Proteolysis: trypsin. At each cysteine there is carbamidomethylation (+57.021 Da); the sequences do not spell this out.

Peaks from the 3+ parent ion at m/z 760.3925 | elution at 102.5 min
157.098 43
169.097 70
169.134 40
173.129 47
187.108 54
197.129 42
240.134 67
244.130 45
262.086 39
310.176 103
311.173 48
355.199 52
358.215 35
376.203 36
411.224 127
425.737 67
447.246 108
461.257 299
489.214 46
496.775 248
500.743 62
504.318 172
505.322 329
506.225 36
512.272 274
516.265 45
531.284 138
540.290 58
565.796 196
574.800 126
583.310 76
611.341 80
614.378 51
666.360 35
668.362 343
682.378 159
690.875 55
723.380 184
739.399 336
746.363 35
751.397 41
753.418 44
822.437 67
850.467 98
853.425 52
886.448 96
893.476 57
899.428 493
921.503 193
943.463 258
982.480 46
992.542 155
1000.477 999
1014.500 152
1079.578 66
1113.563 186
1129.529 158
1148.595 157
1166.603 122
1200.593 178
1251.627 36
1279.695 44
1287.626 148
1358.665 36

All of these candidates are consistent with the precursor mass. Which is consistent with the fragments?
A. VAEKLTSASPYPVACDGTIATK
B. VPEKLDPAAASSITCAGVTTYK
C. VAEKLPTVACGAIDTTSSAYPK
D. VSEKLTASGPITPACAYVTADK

The answer is B. The b and y ion matches total 0 for A, 26 for B, 0 for C and 1 for D.

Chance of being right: 0.99
Interpreted peaks: [(157.098, "int(GV)"), (169.097, "int(PA)"), (169.134, "a(2)"), (197.129, "b(2)"), (240.134, "int(PAA)"), (262.086, "int(TC)"), (310.176, "y(2)"), (311.173, "int(PAAA)"), (355.199, "int(PEK)"), (411.224, "y(3)"), (425.737, "b(8)^2+"), (461.257, "b(9)^2+"), (496.775, "b(10)^2+"), (500.743, "y(9)^2+"), (512.272, "y(4)"), (531.284, "b(11)-H2O^2+"), (540.290, "b(11)^2+"), (574.800, "b(12)-H2O^2+"), (583.310, "int(PEKLD)"), (611.341, "y(5)"), (668.362, "y(6)"), (682.378, "b(6)"), (690.875, "b(14)^2+"), (739.399, "y(7)"), (850.467, "b(8)"), (899.428, "y(8)"), (921.503, "b(9)"), (992.542, "b(10)"), (1000.477, "y(9)"), (1079.578, "b(11)"), (1113.563, "y(10)"), (1148.595, "b(12)-H2O"), (1166.603, "b(12)"), (1200.593, "y(11)"), (1279.695, "b(13)"), (1287.626, "y(12)"), (1358.665, "y(13)")]